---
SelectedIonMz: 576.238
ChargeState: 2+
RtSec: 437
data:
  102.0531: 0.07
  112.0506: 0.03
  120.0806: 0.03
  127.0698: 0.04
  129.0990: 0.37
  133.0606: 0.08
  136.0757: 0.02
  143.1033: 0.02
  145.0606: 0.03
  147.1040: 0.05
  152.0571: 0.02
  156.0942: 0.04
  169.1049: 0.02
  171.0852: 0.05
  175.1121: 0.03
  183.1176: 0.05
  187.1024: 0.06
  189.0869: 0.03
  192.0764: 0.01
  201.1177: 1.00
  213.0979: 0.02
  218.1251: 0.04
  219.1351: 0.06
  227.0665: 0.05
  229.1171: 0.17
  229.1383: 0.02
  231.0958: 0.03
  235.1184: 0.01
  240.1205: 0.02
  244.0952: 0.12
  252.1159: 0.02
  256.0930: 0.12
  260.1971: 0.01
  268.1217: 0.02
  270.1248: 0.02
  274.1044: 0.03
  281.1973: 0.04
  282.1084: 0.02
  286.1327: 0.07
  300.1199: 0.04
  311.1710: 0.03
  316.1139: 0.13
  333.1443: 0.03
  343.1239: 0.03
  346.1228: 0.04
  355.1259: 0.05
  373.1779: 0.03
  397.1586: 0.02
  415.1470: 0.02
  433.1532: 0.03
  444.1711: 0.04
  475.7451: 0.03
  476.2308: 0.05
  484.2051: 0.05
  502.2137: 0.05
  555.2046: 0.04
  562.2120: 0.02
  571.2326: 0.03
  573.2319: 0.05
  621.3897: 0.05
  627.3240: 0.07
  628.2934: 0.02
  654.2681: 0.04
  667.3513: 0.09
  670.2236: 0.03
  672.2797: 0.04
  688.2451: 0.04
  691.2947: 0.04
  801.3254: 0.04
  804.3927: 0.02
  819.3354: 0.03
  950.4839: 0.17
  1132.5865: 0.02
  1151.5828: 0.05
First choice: DIGSESTEDQA, 75%
Measured neutral mass: 1150.461 Da
Matched peaks: 333.1443 -> y3, 229.1171 -> b2, 373.1779 -> b4, 502.2137 -> b5, 819.3354 -> b8, 316.1139 -> y3-NH3, 444.1711 -> y4-H2O, 484.2051 -> b5-H2O, 571.2326 -> b6-H2O, 672.2797 -> b7-H2O, 801.3254 -> b8-H2O

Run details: Proteins were cut into peptides with trypsin.